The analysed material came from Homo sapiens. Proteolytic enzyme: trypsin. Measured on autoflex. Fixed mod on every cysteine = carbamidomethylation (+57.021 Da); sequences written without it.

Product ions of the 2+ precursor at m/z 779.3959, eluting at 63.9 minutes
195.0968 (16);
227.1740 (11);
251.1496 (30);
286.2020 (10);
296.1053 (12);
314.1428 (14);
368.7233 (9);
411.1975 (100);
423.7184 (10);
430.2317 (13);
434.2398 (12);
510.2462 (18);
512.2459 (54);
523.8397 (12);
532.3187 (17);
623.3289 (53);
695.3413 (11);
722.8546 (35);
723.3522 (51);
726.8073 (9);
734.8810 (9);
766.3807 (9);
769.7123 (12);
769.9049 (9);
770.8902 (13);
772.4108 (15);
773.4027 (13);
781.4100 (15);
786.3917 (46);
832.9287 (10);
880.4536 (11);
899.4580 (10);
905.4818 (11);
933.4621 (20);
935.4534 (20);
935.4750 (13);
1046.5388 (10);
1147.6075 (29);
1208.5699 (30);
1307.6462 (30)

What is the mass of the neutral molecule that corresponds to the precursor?
A neutral mass of 1556.777 Da follows from (m/z − 1.00728) × 2.

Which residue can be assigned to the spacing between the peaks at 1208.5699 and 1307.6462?
Difference 99.0763, in line with valine (V) (residue mass 99.0684).

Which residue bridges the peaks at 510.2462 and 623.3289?
The difference is 113.0827, which corresponds to leucine or isoleucine (L/I), residue mass 113.0841.

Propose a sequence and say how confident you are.
IHVCLYFITPTGH 99%

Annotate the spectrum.
411.1975 -> y4 | 512.2459 -> y5 | 623.3289 -> b5 | 723.3522 -> y12++ 13C | 786.3917 -> b6 | 722.8546 -> y12++ | 251.1496 -> b2 | 1208.5699 -> y10 | 1307.6462 -> y11 | 1147.6075 -> b9 | 933.4621 -> b7 | 935.4534 -> y8 | 510.2462 -> b4 | 772.4108 -> y7 | 314.1428 -> y3 | 770.8902 -> precursor-NH3++ | 1046.5388 -> b8